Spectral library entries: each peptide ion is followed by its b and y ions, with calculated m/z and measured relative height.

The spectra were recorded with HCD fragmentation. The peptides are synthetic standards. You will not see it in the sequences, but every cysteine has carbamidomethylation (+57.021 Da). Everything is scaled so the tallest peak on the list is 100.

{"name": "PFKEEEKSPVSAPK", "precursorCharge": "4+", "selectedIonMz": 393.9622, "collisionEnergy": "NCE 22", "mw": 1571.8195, "peakList": {"122.586": [0.5, "y2++"],"147.113": [3.8, "y1"],"158.105": [0.7, "y3++"],"201.621": [3.4, "y4++"],"244.166": [36.5, "y2"],"245.128": [1.1, "b2"],"251.637": [0.7, "b4++"],"299.682": [9.3, "y6++"],"315.203": [7.9, "y3"],"316.158": [0.7, "b5++"],"325.831": [2.2, "b8+++"],"343.198": [2.3, "y7++"],"357.861": [0.3, "y10+++"],"358.182": [31.8, "b9+++"],"373.223": [0.6, "b3"],"380.679": [0.5, "b6++"],"391.205": [32.7, "b10+++"],"402.235": [100.0, "y4"],"407.245": [0.5, "y8++"],"420.215": [3.4, "b11+++"],"443.573": [1.8, "y12+++"],"443.894": [6.6, "b12+++"],"444.727": [8.4, "b7++"],"471.766": [1.0, "y9++"],"476.245": [0.8, "b13+++"],"488.243": [11.9, "b8++"],"492.596": [20.7, "y13+++"],"501.303": [4.6, "y5"],"536.769": [10.7, "b9++"],"586.303": [3.8, "b10++"],"598.356": [1.8, "y6"],"600.809": [1.0, "y11++"],"629.819": [2.1, "b11++"],"631.309": [0.4, "b5"],"664.856": [0.4, "y12++"],"665.338": [5.3, "b12++"],"760.351": [0.7, "b6"],"975.478": [0.4, "b8"]}}

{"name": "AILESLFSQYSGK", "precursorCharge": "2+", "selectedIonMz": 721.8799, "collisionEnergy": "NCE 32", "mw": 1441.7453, "peakList": {"147.113": [14.9, "y1"],"185.128": [88.1, "b2"],"204.134": [15.1, "y2"],"291.166": [29.6, "y3"],"298.213": [31.1, "b3"],"427.255": [9.9, "b4"],"454.230": [37.6, "y4"],"514.287": [6.4, "b5"],"582.288": [16.0, "y5"],"627.371": [3.5, "b6"],"669.320": [62.3, "y6"],"816.389": [84.1, "y7"],"929.473": [29.8, "y8"],"1016.505": [100.0, "y9"],"1145.547": [65.8, "y10"],"1258.631": [45.5, "y11"]}}

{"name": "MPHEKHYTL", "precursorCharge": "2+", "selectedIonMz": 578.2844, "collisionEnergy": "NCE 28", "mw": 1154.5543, "peakList": {"229.101": [3.5, "b2"],"233.150": [9.1, "y2"],"366.159": [3.7, "b3"],"462.213": [6.7, "b7++"],"464.238": [100.0, "y7++"],"512.764": [42.8, "y8++"],"533.272": [5.2, "y4"],"661.367": [5.4, "y5"],"790.409": [8.0, "y6"],"923.419": [5.9, "b7"],"927.468": [13.0, "y7"],"1024.521": [6.7, "y8"]}}

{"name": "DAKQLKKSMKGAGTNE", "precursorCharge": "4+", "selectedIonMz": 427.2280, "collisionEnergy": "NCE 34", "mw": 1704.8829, "peakList": {"148.060": [85.5, "y1"],"187.071": [15.6, "b2"],"262.103": [3.8, "y2"],"315.166": [11.7, "b3"],"342.706": [1.7, "b6++"],"386.894": [3.5, "b10+++"],"405.901": [3.5, "b11+++"],"406.753": [22.9, "b7++"],"421.896": [2.7, "y12+++"],"429.580": [6.5, "b12+++"],"443.225": [17.7, "b4"],"448.587": [35.0, "b13+++"],"450.269": [7.6, "b8++"],"482.270": [72.0, "b14+++"],"515.789": [4.8, "b9++"],"520.284": [100.0, "b15+++"],"556.309": [16.4, "b5"],"579.837": [14.1, "b10++"],"608.348": [8.5, "b11++"],"643.866": [15.0, "b12++"],"672.377": [11.0, "b13++"],"684.404": [6.8, "b6"],"722.901": [16.8, "b14++"]}}

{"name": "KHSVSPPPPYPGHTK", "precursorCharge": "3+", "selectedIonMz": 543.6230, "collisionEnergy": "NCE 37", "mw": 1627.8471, "peakList": {"147.113": [13.2, "y1"],"266.161": [10.0, "b2"],"318.677": [51.4, "b6++"],"367.203": [71.1, "b7++"],"385.219": [9.7, "y3"],"415.730": [13.6, "b8++"],"442.241": [7.8, "y4"],"539.294": [100.0, "y5"],"636.346": [22.9, "b6"],"702.357": [12.7, "y6"],"799.410": [50.3, "y7"],"896.462": [65.4, "y8"],"993.515": [9.1, "y9"]}}

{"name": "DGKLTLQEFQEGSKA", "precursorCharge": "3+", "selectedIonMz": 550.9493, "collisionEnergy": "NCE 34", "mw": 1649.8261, "peakList": {"173.056": [7.2, "b2"],"218.150": [53.3, "y2"],"246.127": [0.6, "y5++"],"258.145": [7.6, "b5++"],"301.151": [49.0, "b3"],"305.182": [22.5, "y3"],"310.156": [6.4, "y6++"],"314.687": [10.0, "b6++"],"362.203": [100.0, "y4"],"378.716": [20.3, "b7++"],"383.690": [13.9, "y7++"],"414.235": [42.2, "b4"],"443.237": [14.4, "b8++"],"491.246": [84.1, "y5"],"512.241": [8.6, "y9++"],"515.282": [94.1, "b5"],"516.772": [0.8, "b9++"],"619.305": [43.6, "y6"],"619.307": [43.6, "y11++"],"628.366": [67.6, "b6"],"756.425": [20.5, "b7"],"766.373": [47.0, "y7"],"885.468": [25.8, "b8"],"895.416": [34.9, "y8"],"1023.474": [4.0, "y9"],"1032.536": [3.8, "b9"]}}

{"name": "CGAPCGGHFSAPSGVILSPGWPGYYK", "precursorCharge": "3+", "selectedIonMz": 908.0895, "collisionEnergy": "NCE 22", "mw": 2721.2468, "peakList": {"289.096": [10.3, "b3"],"484.237": [8.5, "y8++"],"627.314": [38.2, "y5"],"672.266": [9.8, "b14++"],"721.801": [97.4, "b15++"],"778.343": [100.0, "b16++"],"810.925": [8.9, "y15++"],"813.393": [6.4, "y6"],"834.885": [75.2, "b17++"],"878.401": [72.6, "b18++"],"967.467": [88.7, "y8"],"1048.477": [23.6, "b21++"],"1054.499": [66.7, "y9"],"1097.004": [10.9, "b22++"],"1102.419": [10.1, "b11"],"1167.583": [41.8, "y10"],"1217.586": [27.3, "y23++"],"1280.667": [26.7, "y11"],"1288.578": [7.5, "b25++"],"1442.594": [7.0, "b15"]}}

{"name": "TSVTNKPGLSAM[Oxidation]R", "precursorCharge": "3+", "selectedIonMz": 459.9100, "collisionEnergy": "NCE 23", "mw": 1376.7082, "peakList": {"175.119": [1.8, "y1"],"189.087": [31.5, "b2"],"288.155": [3.0, "b3"],"374.195": [4.6, "y7++"],"389.203": [4.0, "b4"],"438.242": [7.8, "y8++"],"449.753": [2.0, "b9++"],"480.223": [5.5, "y4"],"493.269": [3.4, "b10++"],"495.263": [18.5, "y9++"],"545.787": [86.7, "y10++"],"595.322": [100.0, "y11++"],"602.306": [2.2, "b12++"],"638.838": [26.3, "y12++"],"747.382": [14.5, "y7"]}}

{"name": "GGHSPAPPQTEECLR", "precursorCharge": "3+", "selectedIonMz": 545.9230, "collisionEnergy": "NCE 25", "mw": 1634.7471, "peakList": {"175.119": [9.0, "y1"],"252.109": [4.9, "b3"],"302.646": [100.0, "b7++"],"339.141": [18.7, "b4"],"351.172": [49.0, "b8++"],"353.663": [3.5, "y5++"],"404.187": [19.9, "y6++"],"415.201": [66.7, "b9++"],"436.194": [4.0, "b5"],"448.234": [8.9, "y3"],"465.725": [22.2, "b10++"],"507.231": [94.1, "b6"],"516.743": [16.5, "y8++"],"530.246": [12.6, "b11++"],"565.269": [96.7, "y9++"],"577.276": [33.2, "y4"],"594.768": [3.8, "b12++"],"604.284": [20.9, "b7"],"706.319": [36.8, "y5"],"761.359": [18.8, "y13++"],"807.367": [89.0, "y6"],"829.395": [9.8, "b9"],"935.425": [17.1, "y7"],"1032.478": [27.7, "y8"]}}

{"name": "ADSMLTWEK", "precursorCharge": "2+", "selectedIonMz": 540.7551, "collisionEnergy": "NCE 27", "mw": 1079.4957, "peakList": {"147.113": [16.8, "y1"],"187.071": [45.8, "b2"],"274.103": [27.1, "b3"],"276.155": [8.4, "y2"],"404.207": [2.3, "y6++"],"405.144": [7.7, "b4"],"447.723": [7.0, "y7++"],"462.235": [18.2, "y3"],"518.228": [2.5, "b5"],"563.282": [67.7, "y4"],"619.276": [2.6, "b6"],"676.366": [100.0, "y5"],"807.407": [27.8, "y6"],"894.439": [92.8, "y7"],"1009.466": [20.6, "y8"]}}

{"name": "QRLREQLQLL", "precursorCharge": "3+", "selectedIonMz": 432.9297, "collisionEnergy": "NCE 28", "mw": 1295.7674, "peakList": {"132.102": [19.7, "y1"],"245.186": [5.7, "y2"],"342.201": [0.9, "b5++"],"406.230": [12.1, "b6++"],"462.772": [21.0, "b7++"],"526.802": [100.0, "b8++"],"554.352": [0.4, "b4"],"583.344": [32.9, "b9++"],"924.537": [0.6, "b7"],"1052.596": [0.6, "b8"]}}

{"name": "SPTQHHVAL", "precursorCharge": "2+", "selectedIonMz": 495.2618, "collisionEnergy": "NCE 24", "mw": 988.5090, "peakList": {"132.102": [5.1, "y1"],"185.092": [6.6, "b2"],"203.139": [21.9, "y2"],"286.140": [1.2, "b3"],"302.207": [4.0, "y3"],"344.662": [10.2, "b6++"],"394.196": [57.6, "b7++"],"403.219": [15.3, "y7++"],"414.198": [2.6, "b4"],"429.714": [100.0, "b8++"],"451.746": [23.4, "y8++"],"551.257": [3.1, "b5"],"576.325": [9.3, "y5"],"688.316": [21.9, "b6"],"704.384": [5.0, "y6"],"787.385": [18.1, "b7"],"805.432": [14.4, "y7"],"858.422": [2.8, "b8"]}}